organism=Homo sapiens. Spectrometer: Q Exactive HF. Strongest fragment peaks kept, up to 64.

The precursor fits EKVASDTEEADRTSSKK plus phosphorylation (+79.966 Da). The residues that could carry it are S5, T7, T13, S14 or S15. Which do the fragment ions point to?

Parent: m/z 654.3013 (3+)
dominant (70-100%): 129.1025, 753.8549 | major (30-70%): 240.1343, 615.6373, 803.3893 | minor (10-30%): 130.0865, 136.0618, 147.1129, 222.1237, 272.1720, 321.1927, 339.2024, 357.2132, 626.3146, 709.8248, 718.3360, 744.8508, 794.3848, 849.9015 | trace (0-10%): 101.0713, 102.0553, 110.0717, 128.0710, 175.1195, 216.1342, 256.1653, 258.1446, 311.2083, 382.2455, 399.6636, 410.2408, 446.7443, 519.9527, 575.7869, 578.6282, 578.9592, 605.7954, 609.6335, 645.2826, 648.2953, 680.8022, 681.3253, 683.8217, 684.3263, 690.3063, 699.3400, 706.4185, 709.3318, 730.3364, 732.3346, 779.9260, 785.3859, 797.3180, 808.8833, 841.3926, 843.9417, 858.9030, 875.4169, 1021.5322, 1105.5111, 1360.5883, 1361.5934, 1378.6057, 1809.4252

The modification sits at S5, so the peptide is EKVAS[+79.9663]DTEEADRTSSKK. Agreement with y11^2 at 626.3146 and y12^2 at 683.8217 is found for S5 but not for T7. Looking at y11^2 at 626.3146, y12^2 at 683.8217 and y6 at 706.4185, the match is with S5, not with T13. Ion evidence (y11^2 at 626.3146, y12^2 at 683.8217 and y6 at 706.4185) fits S5, not S14.

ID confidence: almost certain
Annotated peaks:
- a1, 102.06
- y1-H2O, 129.10
- y1-NH3, 130.09
- y1, 147.11
- y4-H2O^2, 216.13
- b2-H2O, 240.13
- b2, 258.14
- b3-H2O, 339.20
- b3, 357.21
- b4-H2O, 410.24
- y8^2, 446.74
- y10^2, 575.79
- y11^2, 626.31
- prec-H2O^3, 648.30
- y12^2, 683.82
- y12^2 isotope, 684.33
- y6, 706.42
- y13-H3PO4^2, 718.34
- y14-H3PO4^2, 753.85
- y15-H3PO4^2, 803.39
- b16-H3PO4^2, 858.90
- y9, 1021.53